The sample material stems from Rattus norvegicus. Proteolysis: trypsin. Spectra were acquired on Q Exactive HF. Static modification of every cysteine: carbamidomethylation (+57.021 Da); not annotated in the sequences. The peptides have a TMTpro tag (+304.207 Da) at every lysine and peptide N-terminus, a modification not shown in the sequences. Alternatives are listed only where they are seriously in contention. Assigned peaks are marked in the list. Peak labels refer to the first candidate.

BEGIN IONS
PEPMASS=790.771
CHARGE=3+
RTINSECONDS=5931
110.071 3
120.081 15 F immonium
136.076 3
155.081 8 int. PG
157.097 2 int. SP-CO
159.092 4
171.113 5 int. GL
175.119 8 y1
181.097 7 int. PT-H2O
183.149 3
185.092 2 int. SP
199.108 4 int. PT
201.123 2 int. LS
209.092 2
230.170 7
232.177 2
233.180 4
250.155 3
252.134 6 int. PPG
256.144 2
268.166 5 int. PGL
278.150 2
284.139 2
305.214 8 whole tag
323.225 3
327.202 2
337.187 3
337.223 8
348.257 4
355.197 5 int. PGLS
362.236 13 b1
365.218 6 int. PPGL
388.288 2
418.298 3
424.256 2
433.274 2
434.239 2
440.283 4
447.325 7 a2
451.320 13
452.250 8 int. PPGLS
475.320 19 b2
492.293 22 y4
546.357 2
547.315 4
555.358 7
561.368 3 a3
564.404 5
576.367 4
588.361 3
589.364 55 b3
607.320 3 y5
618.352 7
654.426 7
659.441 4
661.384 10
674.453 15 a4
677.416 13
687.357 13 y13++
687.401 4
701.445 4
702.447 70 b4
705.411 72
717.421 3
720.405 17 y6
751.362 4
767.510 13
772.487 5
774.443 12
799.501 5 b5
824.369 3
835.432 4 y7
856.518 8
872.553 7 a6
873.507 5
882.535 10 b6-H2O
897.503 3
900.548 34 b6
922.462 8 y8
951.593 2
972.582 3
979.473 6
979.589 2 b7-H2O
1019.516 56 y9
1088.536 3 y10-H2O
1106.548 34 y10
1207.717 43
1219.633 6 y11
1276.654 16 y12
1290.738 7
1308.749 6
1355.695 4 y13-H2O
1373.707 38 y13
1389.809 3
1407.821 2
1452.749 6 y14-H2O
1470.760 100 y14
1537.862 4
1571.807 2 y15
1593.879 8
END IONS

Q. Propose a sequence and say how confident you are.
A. GINLPTPPGLSPSDLDAFVR [near certain]

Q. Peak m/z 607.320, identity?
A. The ion y5 accounts for m/z 607.320: the last 5 residues (DAFVR), charge 1+.

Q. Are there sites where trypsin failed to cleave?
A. Zero missed sites.

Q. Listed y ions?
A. y1, y4, y5, y6, y7, y8, y9, y10, y11, y12, y13, y14 and y15.